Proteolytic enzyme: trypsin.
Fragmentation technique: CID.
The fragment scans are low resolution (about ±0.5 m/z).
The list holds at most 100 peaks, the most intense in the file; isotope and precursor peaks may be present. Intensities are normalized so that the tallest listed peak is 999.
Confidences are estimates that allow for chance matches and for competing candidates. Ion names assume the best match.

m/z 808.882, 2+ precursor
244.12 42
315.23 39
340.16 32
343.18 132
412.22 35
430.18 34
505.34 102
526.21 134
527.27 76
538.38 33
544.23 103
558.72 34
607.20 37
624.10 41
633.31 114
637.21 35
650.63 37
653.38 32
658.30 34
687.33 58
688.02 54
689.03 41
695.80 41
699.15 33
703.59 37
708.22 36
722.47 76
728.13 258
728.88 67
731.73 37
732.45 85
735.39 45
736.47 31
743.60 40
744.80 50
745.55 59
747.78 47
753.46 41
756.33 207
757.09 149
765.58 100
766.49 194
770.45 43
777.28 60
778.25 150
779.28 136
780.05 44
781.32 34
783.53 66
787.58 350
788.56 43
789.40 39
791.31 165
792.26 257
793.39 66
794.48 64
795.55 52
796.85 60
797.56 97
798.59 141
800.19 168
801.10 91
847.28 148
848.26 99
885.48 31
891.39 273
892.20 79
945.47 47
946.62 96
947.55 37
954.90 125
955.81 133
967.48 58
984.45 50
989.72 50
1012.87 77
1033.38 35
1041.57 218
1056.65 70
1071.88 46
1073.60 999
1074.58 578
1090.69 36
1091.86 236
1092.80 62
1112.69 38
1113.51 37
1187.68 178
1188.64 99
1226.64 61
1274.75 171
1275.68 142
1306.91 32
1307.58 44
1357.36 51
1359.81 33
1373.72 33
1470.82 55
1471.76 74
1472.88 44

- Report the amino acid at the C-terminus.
  Lysine, written K.

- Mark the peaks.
  1073.60 = y9+ | 1074.58 = y9+ isotope | 1187.68 = y10+ | 1274.75 = y11+ | 800.19 = prec-H2O++ | 847.28 = y7+ | 1275.68 = y11+ isotope | 526.21 = b5-H2O+ | 343.18 = b3+ | 633.31 = y5+ | 544.23 = b5+ | 505.34 = y4+ | 1188.64 = y10+ isotope | 848.26 = y7+ isotope | 732.45 = y6+ | 1471.76 = y13-NH3+ | 1226.64 = b11+ | 967.48 = b9-NH3+ | 984.45 = b9+ | 1472.88 = y13-NH3+ isotope | 770.45 = b7+ | 244.12 = b2+ | 753.46 = b7-NH3+ | 315.23 = a3+ | 1112.69 = b10+ | 412.22 = b4-H2O+ | 430.18 = b4+ | 1373.72 = y12+ | 885.48 = b8+

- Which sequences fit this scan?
  (cam)-ADVSNPEDVQNMIK - good

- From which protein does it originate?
  3-oxoacyl-[acyl-carrier-protein] reductase FabG (fabG, P51831), residues 61 to 74.

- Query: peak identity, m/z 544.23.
  m/z 544.23 is assigned as b5+, that is, the first 5 residues (ADVSN), charge 1+.

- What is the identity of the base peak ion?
  Identity of m/z 1073.60: y9+ - the last 9 residues (PEDVQNMIK), charge 1+.